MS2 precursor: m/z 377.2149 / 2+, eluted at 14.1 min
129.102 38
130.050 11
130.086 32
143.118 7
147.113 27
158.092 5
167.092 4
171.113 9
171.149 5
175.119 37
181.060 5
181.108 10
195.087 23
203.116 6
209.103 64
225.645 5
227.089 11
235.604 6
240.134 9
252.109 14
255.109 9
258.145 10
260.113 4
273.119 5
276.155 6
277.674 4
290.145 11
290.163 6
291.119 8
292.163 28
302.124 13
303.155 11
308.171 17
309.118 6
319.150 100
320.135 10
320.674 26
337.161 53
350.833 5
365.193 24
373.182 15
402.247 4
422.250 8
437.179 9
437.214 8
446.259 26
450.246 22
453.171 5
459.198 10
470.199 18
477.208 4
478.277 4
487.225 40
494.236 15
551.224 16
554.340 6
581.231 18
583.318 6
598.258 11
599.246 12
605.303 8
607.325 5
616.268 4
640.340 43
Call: IGHGIEK
Match confidence: 0.95
Modified residues: none
Chemical formula: C33H56N10O10
Calculated mass: 752.4181 Da
Intensity explained: 33%
Bonds covered: 6 of 6
Observed mass: 752.415 Da
Stretches of unproven order: none
Ions assigned:
m/z 129.102: y1-H2O
m/z 130.086: y1-NH3
m/z 143.118: a2
m/z 147.113: y1
m/z 171.113: b2
m/z 252.109: GHG internal
m/z 258.145: y2-H2O
m/z 276.155: y2
m/z 290.163: b3-H2O
m/z 292.163: y5 2+
m/z 308.171: b3
m/z 320.674: y6 2+
m/z 365.193: b4
m/z 437.214: HGIE internal
m/z 446.259: y4
m/z 478.277: b5
m/z 583.318: y5
m/z 640.340: y6
Further peaks fit a co-eluting peptide: HAQLENM(+15.99)DR [z=3] - y1 175.119, b2 209.103, y2 290.145, b3 337.161, y3 437.179, b4 450.246, y4 551.224

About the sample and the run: Organism of origin: Marchantia polymorpha. Enzymatic digestion was performed using trypsin. Instrument = Orbitrap Exploris 480; fragmentation = HCD.